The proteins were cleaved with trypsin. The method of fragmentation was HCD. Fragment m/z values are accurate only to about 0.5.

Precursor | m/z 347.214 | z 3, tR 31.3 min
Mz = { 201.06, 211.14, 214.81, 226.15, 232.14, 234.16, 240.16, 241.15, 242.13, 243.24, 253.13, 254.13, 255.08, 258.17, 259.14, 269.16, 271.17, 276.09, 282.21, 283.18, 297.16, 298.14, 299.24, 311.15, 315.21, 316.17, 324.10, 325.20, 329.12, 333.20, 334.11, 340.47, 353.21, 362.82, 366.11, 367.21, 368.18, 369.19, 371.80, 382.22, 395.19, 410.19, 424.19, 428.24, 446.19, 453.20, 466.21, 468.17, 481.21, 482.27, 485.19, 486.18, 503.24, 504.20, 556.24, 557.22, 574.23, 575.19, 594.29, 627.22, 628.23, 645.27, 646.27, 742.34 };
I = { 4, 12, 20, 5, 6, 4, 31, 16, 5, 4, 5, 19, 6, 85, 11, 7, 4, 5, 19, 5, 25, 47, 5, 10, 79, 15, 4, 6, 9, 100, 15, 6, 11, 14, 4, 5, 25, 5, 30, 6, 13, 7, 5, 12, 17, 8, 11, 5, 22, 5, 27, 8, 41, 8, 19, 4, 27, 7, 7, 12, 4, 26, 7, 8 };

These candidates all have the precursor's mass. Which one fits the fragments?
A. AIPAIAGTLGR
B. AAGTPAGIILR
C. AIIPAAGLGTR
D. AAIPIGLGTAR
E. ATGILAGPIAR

AIIPAAGLGTR (C).

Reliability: 99%
Interpreted peaks: y2 at 276.09, y3 at 333.20, y4 at 446.19, y5 at 503.24, y6 at 574.23, y7 at 645.27, y8 at 742.34, y8^2 at 371.80, b3 at 298.14, b4 at 395.19, b5 at 466.21, b6^2 at 269.16, b7 at 594.29, y6-18 at 556.24, y8-18^2 at 362.82, y9^2 or y4-18 at 428.24, y10^2 or y5-18 at 485.19, y5 isotope at 504.20, y6 isotope at 575.19, y7 isotope at 646.27